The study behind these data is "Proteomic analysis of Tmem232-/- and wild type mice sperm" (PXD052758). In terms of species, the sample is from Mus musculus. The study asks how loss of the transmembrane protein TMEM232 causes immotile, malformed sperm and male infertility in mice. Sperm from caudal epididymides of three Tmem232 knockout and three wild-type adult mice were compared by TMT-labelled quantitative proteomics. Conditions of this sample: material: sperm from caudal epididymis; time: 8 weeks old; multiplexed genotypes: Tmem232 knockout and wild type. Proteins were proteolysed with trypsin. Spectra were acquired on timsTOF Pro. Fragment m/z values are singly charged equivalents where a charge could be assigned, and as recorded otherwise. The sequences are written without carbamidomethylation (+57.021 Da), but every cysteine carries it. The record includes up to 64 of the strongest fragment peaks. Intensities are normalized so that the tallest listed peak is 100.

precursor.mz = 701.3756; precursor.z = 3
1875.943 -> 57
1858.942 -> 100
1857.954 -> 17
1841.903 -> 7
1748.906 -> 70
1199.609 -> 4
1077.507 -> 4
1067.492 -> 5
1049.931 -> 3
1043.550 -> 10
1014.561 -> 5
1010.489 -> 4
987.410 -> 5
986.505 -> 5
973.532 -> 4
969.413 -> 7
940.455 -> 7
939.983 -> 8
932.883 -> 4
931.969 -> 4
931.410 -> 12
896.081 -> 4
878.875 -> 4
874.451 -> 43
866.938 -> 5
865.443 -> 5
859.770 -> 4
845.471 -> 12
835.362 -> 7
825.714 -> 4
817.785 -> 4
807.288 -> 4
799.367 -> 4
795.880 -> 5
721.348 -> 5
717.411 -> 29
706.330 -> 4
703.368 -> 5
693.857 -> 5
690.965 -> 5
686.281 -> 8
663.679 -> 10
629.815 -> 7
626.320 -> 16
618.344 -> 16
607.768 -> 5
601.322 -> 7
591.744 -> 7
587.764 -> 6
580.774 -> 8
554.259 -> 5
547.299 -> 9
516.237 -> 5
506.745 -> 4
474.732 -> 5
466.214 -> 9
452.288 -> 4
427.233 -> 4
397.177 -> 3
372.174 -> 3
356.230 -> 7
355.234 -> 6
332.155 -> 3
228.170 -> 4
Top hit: LIQPDHPQISQQVAASLEK
How sure: probable, 90%
Calculated monoisotopic mass: 2101.1168 Da
Error: -5.6 ppm
Share of listed intensity explained: 51%
Protein match: Probable E3 ubiquitin-protein ligase HERC4 (Herc4, Q6PAV2)
Location: 470-488
Protein's organism: Mus musculus
Residues the ladder does not order: D5-S10, A15-K19
Annotated peaks:
mz,ion
547.30,y5+
618.34,y6+
717.41,y7+
845.47,y8+
973.53,y9+
874.45,y16++
1875.94,y17+
663.68,y18+++
355.23,b3+
452.29,b4+
601.32,y6-NH3+
1043.55,y10-NH3+
865.44,y16-H2O++
1857.95,y17-H2O+
1858.94,y17-NH3+
986.51,y18-NH3++